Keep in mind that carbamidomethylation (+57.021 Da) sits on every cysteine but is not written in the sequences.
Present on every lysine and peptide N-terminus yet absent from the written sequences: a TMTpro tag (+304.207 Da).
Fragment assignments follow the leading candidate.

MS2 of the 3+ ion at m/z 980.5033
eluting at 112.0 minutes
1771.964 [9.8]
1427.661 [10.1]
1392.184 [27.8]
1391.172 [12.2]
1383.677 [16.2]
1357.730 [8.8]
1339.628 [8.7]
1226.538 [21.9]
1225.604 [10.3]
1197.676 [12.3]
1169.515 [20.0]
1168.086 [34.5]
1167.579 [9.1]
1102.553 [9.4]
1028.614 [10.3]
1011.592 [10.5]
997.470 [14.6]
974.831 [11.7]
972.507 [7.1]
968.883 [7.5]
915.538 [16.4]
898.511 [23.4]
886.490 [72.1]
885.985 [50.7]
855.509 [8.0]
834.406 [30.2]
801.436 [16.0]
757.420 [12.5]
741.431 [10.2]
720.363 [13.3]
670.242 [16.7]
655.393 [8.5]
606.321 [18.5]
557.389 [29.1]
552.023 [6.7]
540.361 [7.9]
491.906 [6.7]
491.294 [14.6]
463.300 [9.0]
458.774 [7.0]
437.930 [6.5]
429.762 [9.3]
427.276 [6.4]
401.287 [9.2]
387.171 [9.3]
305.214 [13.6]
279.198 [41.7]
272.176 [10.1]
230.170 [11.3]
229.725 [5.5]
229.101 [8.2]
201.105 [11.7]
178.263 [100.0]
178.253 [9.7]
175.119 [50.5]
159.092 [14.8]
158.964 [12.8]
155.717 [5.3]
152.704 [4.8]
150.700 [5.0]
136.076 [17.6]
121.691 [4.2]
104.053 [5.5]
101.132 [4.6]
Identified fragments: [(104.053, "Imm-M"), (136.076, "Imm-Y"), (159.092, "Imm-W"), (175.119, "y1"), (201.105, "int. PM-CO"), (229.101, "int. PM"), (279.198, "y4²⁺"), (305.214, "intact tag"), (387.171, "int. SPMA"), (427.276, "y3-NH3"), (429.762, "y7²⁺"), (463.300, "a1"), (491.294, "b1"), (540.361, "y4-NH3"), (557.389, "y4"), (606.321, "b2"), (655.393, "y5-NH3"), (720.363, "b3"), (757.420, "y13²⁺"), (834.406, "b4"), (885.985, "y16²⁺"), (886.490, "y16²⁺+i"), (898.511, "y8-NH3"), (915.538, "y8"), (974.831, "p-NH3³⁺"), (997.470, "b5"), (1011.592, "y9-NH3"), (1028.614, "y9"), (1167.579, "y21²⁺"), (1169.515, "b7"), (1197.676, "y10-NH3"), (1226.538, "b8"), (1339.628, "b9")]
Candidate: WDNNYGDGISPMAWIGSVDILRR - 0.99
Calculated monoisotopic mass: 2938.4721 Da; Explained intensity: 60%; Cleavages seen: 14 of 22; Source protein: Protein-glutamine gamma-glutamyltransferase 2 (Tgm2, P21981); Protein positions: 241-263; Neutral mass: 2938.488 Da; Residues the ladder does not order: G6-D7, P11-W14, S17-D19, I20-R22

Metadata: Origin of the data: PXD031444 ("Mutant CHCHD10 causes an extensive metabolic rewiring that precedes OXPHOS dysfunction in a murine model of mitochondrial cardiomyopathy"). Organism of origin: Mus musculus. Experimental condition: material: heart. The digest was prepared with trypsin. These are HCD spectra acquired on Orbitrap Fusion Lumos.